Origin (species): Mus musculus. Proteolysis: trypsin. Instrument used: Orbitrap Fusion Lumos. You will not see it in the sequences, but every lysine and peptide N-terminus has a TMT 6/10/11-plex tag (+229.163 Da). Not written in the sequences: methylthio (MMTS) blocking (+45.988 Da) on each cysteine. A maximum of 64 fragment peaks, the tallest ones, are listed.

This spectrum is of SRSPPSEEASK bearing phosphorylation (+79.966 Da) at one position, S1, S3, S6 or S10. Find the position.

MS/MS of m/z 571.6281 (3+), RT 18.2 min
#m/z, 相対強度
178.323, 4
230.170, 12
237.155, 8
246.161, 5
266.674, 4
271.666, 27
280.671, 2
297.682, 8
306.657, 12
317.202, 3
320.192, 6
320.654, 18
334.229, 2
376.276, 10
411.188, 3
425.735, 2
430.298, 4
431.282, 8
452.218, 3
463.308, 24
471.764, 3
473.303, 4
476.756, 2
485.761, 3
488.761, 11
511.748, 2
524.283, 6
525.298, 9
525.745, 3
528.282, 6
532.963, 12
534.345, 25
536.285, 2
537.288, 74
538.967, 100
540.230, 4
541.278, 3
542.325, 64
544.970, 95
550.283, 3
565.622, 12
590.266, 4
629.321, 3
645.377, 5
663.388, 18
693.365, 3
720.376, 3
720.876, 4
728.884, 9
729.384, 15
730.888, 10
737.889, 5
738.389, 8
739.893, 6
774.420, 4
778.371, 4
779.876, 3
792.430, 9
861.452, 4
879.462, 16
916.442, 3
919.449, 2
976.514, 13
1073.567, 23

The ions b2(2+) at 237.155, b1 at 317.202 and b2 at 473.303 fit S3 and not S1. The ion evidence from b3(2+) at 320.654, y8(2+) at 537.288 and y8 at 1073.567 matches a modified S3 and not a modification on S6. Checked against y2 at 463.308, y3 at 534.345 and y8(2+) at 537.288: S3 fits, no fit for S10. The peptide is SRS(ph)PPSEEASK, with the modification on S3.

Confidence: confident, 99%
Fragment assignments: y1 = 376.276, y2 = 463.308, y3 = 534.345, y4 = 663.388, y5 = 792.430, y6 = 879.462, y7 = 976.514, y7(2+) = 488.761, y8 = 1073.567, y8(2+) = 537.288, b1 = 317.202, b2 = 473.303, b2(2+) = 237.155, b3(2+) = 320.654, b7(2+) = 525.745, b8(2+) = 590.266, y4-18 = 645.377, y5-18 = 774.420, y6-18 = 861.452, y8-18(2+) = 528.282, b3-98 = 542.325, b3-98(2+) = 271.666, b4-98(2+) = 320.192, b6-18(2+) = 452.218, b7-98(2+) = 476.756, b8-98(2+) = 541.278, precursor-98(3+) = 538.967, precursor-18(3+) = 565.622, internal-PPSE = 411.188, internal-PPSEE = 540.230, cleaved tag = 230.170